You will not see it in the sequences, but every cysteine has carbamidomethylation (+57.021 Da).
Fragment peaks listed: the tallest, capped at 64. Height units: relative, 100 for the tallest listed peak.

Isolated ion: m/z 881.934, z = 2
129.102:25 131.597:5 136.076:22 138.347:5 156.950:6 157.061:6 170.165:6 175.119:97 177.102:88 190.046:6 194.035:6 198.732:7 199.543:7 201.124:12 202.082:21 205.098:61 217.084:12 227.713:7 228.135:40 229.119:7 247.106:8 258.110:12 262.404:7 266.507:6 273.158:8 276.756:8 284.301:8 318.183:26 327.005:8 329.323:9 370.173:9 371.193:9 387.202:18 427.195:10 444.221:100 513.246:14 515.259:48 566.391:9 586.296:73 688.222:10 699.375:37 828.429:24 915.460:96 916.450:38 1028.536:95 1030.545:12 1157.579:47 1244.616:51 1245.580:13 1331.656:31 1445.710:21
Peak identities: y_1+ +R 175.119, y_3+ +PD 387.202, y_4+ +G 444.221, y_5+ +A 515.259, y_6+ +A 586.296, y_7+ +L 699.375, y_8+ +E 828.429, y_9+ +S 915.460, y_10+ +L 1028.536, y_11+ +E 1157.579, y_12+ +S 1244.616, y_13+ +S 1331.656, y_14+ +N 1445.710, b_2+ +GF 205.098, b_3+ +L 318.183, y_3-NH3+ 370.173, y_4-NH3+ 427.195, a_2+ 177.102, int. LS 201.124, int. NS 202.082, int. SE 217.084, int. LN 228.135
Sequence: GFLNSSELSELAAGPDR - 0.99
Intensity explained: 78%
Bonds covered: 14 of 16
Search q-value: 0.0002
Precursor neutral mass: 1761.853 Da
Residues the ladder does not order: G1-F2, P15-D16

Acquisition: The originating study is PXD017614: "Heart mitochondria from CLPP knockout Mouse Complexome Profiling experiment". The origin of the sample is Mus musculus. Conditions of this sample: material: heart mitochondria; extract: digitonin, BN-PAGE gel slices. The peptides come from proteins digested with trypsin. Acquisition was done on Q Exactive. Peaks come from MaxQuant's processed lists, in which most multiply charged fragments are given as 1+.